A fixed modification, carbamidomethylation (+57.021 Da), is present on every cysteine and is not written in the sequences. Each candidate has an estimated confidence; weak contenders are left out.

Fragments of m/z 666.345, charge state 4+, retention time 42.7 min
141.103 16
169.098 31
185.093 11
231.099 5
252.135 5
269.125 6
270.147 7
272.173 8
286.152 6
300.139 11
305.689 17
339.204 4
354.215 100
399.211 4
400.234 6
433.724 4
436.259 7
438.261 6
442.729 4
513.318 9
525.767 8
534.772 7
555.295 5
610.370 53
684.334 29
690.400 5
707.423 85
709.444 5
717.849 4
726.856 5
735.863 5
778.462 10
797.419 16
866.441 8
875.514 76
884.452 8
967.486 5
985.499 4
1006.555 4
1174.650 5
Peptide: ERPATELSTTEATTPAMPAPPLQPR (99%)
PTMs: none
Calculated monoisotopic mass: 2661.3432 Da
Matched intensity: 95%
Protein match: Muscarinic acetylcholine receptor M4 (CHRM4, P08173)
Protein positions: 307-331
Measured neutral mass: 2661.351 Da
Order taken from the database: E1-R2, P3-T5, T10-T14, P15-A16, P24-R25
Peak assignments: 141.103 internal-PA-CO; 169.098 internal-PA; 231.099 internal-TE; 252.135 internal-PAT-H2O; 269.125 b2-NH3; 270.147 internal-PAT; 272.173 y2; 286.152 b2; 300.139 internal-PAM; 305.689 y5^2; 339.204 internal-PLQ; 354.215 y6^2; 399.211 b7^2; 400.234 y3; 433.724 b8-H2O^2; 436.259 internal-PPLQ; 438.261 y8^2; 442.729 b8^2; 513.318 y4; 534.772 b10-H2O^2; 555.295 b5; 610.370 y5; 684.334 b6; 690.400 y6-NH3; 707.423 y6; 735.863 b14-H2O^2; 778.462 y7; 797.419 b7; 866.441 b8-H2O; 875.514 y8; 884.452 b8; 967.486 b9-H2O; 985.499 b9; 1006.555 y9; 1174.650 y11

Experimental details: The sample was obtained from Homo sapiens. The protease used was trypsin. The technique used to fragment the peptides was HCD.